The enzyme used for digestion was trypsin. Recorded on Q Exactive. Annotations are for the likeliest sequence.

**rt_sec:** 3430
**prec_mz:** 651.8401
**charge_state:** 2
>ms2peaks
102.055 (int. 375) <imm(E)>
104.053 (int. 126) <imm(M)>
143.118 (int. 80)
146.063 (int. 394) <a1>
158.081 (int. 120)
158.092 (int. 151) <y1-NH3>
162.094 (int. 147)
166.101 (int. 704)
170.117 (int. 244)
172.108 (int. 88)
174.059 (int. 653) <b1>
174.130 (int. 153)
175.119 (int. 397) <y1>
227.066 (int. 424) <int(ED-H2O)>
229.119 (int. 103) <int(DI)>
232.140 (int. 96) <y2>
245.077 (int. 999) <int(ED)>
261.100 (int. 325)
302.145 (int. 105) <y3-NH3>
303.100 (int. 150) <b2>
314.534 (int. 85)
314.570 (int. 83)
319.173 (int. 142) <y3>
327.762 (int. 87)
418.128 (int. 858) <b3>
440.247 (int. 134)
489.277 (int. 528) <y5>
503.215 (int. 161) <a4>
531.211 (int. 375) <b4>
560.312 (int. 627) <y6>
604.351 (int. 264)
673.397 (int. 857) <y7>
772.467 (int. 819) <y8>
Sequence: [Acetyl]-MEDIVIAGISGR
How sure: 99%
Chemical formula: C55H95N15O19S
Calculated monoisotopic mass: 1301.6649 Da
Share of listed intensity explained: 77%
Bonds covered: 10 of 11
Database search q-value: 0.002
Residues the ladder does not order: G8-I9